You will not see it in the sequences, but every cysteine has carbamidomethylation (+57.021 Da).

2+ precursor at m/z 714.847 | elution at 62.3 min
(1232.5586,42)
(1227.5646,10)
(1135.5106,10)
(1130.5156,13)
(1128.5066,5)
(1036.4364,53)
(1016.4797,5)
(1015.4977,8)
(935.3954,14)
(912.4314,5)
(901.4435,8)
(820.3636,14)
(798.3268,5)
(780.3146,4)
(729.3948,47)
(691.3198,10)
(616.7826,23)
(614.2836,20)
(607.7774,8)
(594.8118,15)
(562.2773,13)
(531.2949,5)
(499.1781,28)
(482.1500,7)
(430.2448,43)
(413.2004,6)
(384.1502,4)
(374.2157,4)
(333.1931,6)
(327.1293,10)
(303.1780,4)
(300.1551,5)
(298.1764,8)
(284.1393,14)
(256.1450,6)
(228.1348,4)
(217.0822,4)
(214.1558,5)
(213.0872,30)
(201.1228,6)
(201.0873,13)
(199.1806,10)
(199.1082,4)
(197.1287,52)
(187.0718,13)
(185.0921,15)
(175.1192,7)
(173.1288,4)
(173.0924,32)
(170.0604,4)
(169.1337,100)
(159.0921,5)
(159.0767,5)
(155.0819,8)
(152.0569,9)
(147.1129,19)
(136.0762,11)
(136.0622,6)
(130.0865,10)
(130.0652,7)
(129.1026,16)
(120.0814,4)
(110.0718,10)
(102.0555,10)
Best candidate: PVPVTDEEGMAAGR
ID confidence: 99%
Chemical formula: C59H97N17O22S; Calculated monoisotopic mass: 1427.6715 Da; Cleavages seen: 10 of 13; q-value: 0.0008; Protein match: Probable N-acetylgalactosaminyltransferase 7 (gly-7, O61397); Protein positions: 103-116; Taxon: Caenorhabditis elegans; Measured neutral mass: 1427.679 Da; Stretches of unproven order: P1-V2, G9-M10, A12-G13
Explained peaks: 175.12 [y1], 303.18 [y3], 374.22 [y4], 562.28 [y6], 691.32 [y7], 820.36 [y8], 935.40 [y9], 1036.44 [y10], 1135.51 [y11], 1232.56 [y12], 616.78 [y12^2], 197.13 [b2], 607.78 [y12-18^2], 169.13 [a2], 298.18 [int. PVT], 413.20 [int. PVTD], 102.06 [immonium E]

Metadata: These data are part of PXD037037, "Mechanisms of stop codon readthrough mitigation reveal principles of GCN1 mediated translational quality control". Organisms in this study: Caenorhabditis elegans and Homo sapiens. The peptides result from digestion with trypsin. Note that the data were acquired on Q Exactive HF with HCD fragmentation.